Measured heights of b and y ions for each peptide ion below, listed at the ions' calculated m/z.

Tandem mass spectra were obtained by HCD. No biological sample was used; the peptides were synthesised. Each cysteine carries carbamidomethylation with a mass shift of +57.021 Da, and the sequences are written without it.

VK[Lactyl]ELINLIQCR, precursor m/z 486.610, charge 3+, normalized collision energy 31
175.119 [86] <y1>, 288.650 [10] <y4++>, 300.192 [57] <b2>, 385.226 [43] <b6++>, 429.234 [100] <b3>
463.208 [2] <y3>, 542.318 [96] <b4>, 655.403 [25] <b5>, 769.445 [36] <b6>, 882.529 [12] <b7>

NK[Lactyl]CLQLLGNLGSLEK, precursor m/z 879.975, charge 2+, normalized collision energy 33
147.113 [60] <y1>, 276.155 [8] <y2>, 315.166 [100] <b2>, 389.239 [11] <y3>, 476.271 [12] <y4>
533.293 [24] <y5>, 646.377 [18] <y6>, 760.420 [14] <y7>, 817.441 [62] <y8>, 930.525 [42] <y9>
1171.668 [20] <y11>, 1284.752 [18] <y12>

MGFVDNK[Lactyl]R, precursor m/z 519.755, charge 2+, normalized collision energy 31
175.119 [33] <y1>, 189.069 [45] <b2>, 336.138 [41] <b3>, 352.190 [4] <y5++>, 375.235 [11] <y2>
425.725 [3] <y6++>, 454.235 [1] <y7++>, 489.278 [28] <y3>, 604.305 [100] <y4>, 703.373 [70] <y5>
850.442 [19] <y6>, 907.463 [67] <y7>

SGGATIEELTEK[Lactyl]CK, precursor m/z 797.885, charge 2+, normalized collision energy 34
145.061 [12] <b2>, 147.113 [40] <y1>, 202.082 [100] <b3>, 273.119 [45] <b4>, 374.167 [36] <b5>

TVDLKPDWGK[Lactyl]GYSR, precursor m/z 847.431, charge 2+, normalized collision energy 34
175.119 [8] <y1>, 201.123 [14] <b2>, 262.151 [1] <y2>, 316.150 [49] <b3>, 429.234 [4] <b4>
482.236 [3] <y4>, 557.329 [1] <b5>, 569.270 [4] <y9++>, 633.317 [7] <y10++>, 654.382 [1] <b6>
689.859 [1] <y11++>, 739.373 [5] <y6>, 747.373 [1] <y12++>, 769.409 [1] <b7>, 796.907 [1] <y13++>
925.453 [28] <y7>, 1040.480 [5] <y8>, 1137.532 [100] <y9>, 1265.627 [9] <y10>, 1378.711 [3] <y11>
1493.738 [4] <y12>

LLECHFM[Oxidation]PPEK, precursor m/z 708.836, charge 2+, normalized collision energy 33
147.113 [16] <y1>, 227.175 [29] <b2>, 276.155 [4] <y2>, 356.218 [9] <b3>, 373.208 [22] <y3>
451.215 [13] <y7++>, 470.261 [100] <y4>, 617.296 [18] <y5>, 764.365 [21] <y6>, 901.424 [14] <y7>

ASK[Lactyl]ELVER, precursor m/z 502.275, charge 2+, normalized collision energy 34
159.076 [6] <b2>, 175.119 [28] <y1>, 304.162 [14] <y2>, 323.182 [10] <y5++>, 359.193 [4] <b3>
403.230 [24] <y3>, 423.240 [11] <y6++>, 466.756 [3] <y7++>, 488.235 [3] <b4>, 516.314 [49] <y4>
645.357 [100] <y5>, 845.473 [30] <y6>, 932.505 [8] <y7>

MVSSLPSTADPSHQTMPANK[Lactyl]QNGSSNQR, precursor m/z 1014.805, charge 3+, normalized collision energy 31
175.119 [52] <y1>, 231.116 [97] <b2>, 318.148 [19] <b3>, 405.180 [25] <b4>, 504.252 [5] <y4>
518.264 [56] <b5>, 545.765 [34] <y9++>, 648.306 [28] <y6>, 686.832 [56] <y12++>, 762.349 [7] <y7>
874.434 [5] <b9>, 884.406 [7] <b17++>, 890.407 [9] <y8>, 935.435 [69] <y16++>, 1027.477 [72] <y18++>
1084.990 [17] <y19++>, 1090.524 [5] <y9>, 1263.075 [100] <y23++>, 1319.617 [9] <y24++>, 1363.133 [14] <y25++>
1372.656 [39] <y12>, 1503.697 [82] <y13>, 1604.745 [24] <y14>

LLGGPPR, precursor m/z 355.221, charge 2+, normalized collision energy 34
175.119 [100] <y1>, 227.175 [39] <b2>, 284.197 [56] <b3>

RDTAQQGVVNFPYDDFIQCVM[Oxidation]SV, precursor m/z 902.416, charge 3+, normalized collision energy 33
118.086 [6] <y1>, 205.118 [25] <y2>, 352.154 [37] <y3>, 379.183 [43] <b7++>, 428.717 [16] <b8++>
444.220 [9] <b4>, 451.222 [15] <y4>, 572.279 [30] <b5>, 608.807 [35] <b11++>, 700.337 [30] <b6>
757.359 [55] <b7>, 856.427 [100] <b8>, 955.496 [57] <b9>, 1069.538 [57] <b10>, 1216.607 [63] <b11>

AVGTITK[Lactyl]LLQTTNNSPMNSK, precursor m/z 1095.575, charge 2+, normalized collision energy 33
147.113 [15] <y1>, 171.113 [29] <b2>, 329.182 [23] <b4>, 348.188 [23] <y3>, 576.281 [100] <y5>
663.313 [22] <y6>, 891.399 [12] <y8>, 992.447 [20] <y9>, 1093.494 [31] <y10>, 1334.637 [24] <y12>